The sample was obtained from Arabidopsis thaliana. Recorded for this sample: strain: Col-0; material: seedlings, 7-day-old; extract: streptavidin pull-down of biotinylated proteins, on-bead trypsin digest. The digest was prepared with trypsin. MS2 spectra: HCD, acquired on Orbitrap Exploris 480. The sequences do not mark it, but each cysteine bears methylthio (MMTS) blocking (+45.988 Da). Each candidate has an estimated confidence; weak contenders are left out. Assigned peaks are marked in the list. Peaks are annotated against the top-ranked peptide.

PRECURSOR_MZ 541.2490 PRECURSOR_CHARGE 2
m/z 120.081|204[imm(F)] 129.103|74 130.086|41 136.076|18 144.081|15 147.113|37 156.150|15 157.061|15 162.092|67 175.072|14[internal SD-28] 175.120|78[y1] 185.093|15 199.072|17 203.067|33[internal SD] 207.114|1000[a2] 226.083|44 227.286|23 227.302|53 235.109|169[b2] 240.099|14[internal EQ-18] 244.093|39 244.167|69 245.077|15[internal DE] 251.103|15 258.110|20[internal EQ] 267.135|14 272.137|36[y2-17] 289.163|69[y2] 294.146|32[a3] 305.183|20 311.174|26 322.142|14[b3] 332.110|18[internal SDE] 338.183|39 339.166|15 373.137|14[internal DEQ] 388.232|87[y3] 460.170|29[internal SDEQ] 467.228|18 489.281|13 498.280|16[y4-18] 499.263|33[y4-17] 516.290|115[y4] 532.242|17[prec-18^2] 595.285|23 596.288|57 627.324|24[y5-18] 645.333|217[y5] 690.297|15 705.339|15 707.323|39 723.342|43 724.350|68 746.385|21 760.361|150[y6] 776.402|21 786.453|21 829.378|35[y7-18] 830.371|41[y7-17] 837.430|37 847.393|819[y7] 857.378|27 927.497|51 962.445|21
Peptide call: SFSDEQVNR
Certainty: firm
Elemental formula: C44H68N14O18
Monoisotopic mass: 1080.4836 Da
Precursor mass error: -0.1 ppm
Bond coverage: 7 of 8
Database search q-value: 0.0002
Observed mass: 1080.483 Da
Order not fixed by the main ion series: S1-F2